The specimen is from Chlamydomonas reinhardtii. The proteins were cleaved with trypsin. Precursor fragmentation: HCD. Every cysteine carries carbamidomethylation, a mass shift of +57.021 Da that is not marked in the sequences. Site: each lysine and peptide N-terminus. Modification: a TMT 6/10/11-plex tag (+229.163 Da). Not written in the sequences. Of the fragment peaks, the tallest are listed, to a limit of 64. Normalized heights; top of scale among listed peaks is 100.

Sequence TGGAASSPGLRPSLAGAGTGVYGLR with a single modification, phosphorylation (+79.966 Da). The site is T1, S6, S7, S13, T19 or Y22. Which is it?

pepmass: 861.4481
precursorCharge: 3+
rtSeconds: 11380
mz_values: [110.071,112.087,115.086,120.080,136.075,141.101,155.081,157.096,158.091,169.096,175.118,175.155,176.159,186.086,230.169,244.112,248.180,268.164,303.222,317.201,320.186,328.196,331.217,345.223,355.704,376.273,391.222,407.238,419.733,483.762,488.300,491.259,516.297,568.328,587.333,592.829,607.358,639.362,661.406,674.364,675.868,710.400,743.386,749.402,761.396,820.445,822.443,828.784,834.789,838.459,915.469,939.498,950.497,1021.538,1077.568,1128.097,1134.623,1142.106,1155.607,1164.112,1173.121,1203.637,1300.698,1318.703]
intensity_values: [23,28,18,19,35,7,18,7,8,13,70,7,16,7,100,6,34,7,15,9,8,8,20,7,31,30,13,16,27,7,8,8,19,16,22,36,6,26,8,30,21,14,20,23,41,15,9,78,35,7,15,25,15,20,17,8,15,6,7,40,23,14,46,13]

The modification resides on S13; written in full, TGGAASSPGLRPS[+79.9663]LAGAGTGVYGLR. Agreement with b11(2+) at 592.829, b7 at 761.396 and b9 at 915.469 is found for S13 but not for S7. On the basis of y10 at 950.497, y11 at 1021.538 and y12 at 1134.623, the site that fits is S13, not T19. Localization to S13 is in line with b11(2+) at 592.829, b6 at 674.364 and b7 at 761.396; localization to S6 is not.

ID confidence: firm, 99%
Ion assignments: 175.12 -> y1 +R | 345.22 -> y3 +GL | 607.36 -> y5 +VY | 822.44 -> y8 +GTG | 950.50 -> y10 +GA | 1021.54 -> y11 +A | 1134.62 -> y12 +L | 331.22 -> b1 +T | 516.30 -> b4 +GGA | 587.33 -> b5 +A | 674.36 -> b6 +S | 761.40 -> b7 +S | 915.47 -> b9 +PG | 592.83 -> b11(2+) +LR | 158.09 -> y1-NH3 | 328.20 -> y3-NH3 | 491.26 -> y4-NH3 | 1203.64 -> y13-H3PO4 | 1300.70 -> y14-H3PO4 | 1077.57 -> y24-H3PO4(2+) | 743.39 -> b7-H2O | 675.87 -> b13-H3PO4(2+) | 939.50 -> b20-H3PO4(2+) | 303.22 -> a1 | 488.30 -> a4 | 828.78 -> precursor-H3PO4(3+) | 155.08 -> int PG | 157.10 -> int GV | 186.09 -> int GGA | 268.16 -> int PGL | 112.09 -> R-NH3 immonium | 136.08 -> Y immonium | 230.17 -> intact tag